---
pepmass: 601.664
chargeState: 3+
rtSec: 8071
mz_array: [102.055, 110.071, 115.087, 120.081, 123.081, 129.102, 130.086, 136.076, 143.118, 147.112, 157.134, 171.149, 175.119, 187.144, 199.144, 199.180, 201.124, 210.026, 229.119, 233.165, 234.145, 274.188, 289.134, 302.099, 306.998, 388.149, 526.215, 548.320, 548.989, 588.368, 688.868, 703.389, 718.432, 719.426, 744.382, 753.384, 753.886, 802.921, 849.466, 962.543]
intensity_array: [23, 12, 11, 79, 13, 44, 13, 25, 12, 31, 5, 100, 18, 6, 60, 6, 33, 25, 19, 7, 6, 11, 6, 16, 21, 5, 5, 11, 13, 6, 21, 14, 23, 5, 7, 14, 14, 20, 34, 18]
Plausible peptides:
1. VVVEN[+0.9840]GELIMGILC[+57.0215]KK	99%
PTMs: deamidation on N5 and carbamidomethylation on C14
Chemical formula: C79H139N19O24S2
Bonds covered: 8 of 15
Neutral mass: 1801.970 Da
Residues the ladder does not order: N5-L8, G11-I12, L13-K15
Annotated peaks:
147.112 → y1+
548.320 → y4+
718.432 → y6+
849.466 → y7+
962.543 → y8+
688.868 → y12++
753.384 → y13++
802.921 → y14++
199.144 → b2+
129.102 → y1-H2O+
130.086 → y1-NH3+
744.382 → y13-H2O++
171.149 → a2+
201.124 → int. VE-CO
229.119 → int. VE
289.134 → int. C[+57.0215]K
302.099 → int. EN[+0.9840]G
102.055 → immonium E
753.886 → y13++ M+1

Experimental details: organism=Homo sapiens. The sample: strain: primary erythroid progenitor (CFU-E) cells; material: whole cell lysate; clinical group: healthy donor; treatment: unstimulated, growth factor deprived; method: label-free LC-MS/MS, Q Exactive. The enzyme used for digestion was trypsin. Peptides were fragmented with HCD.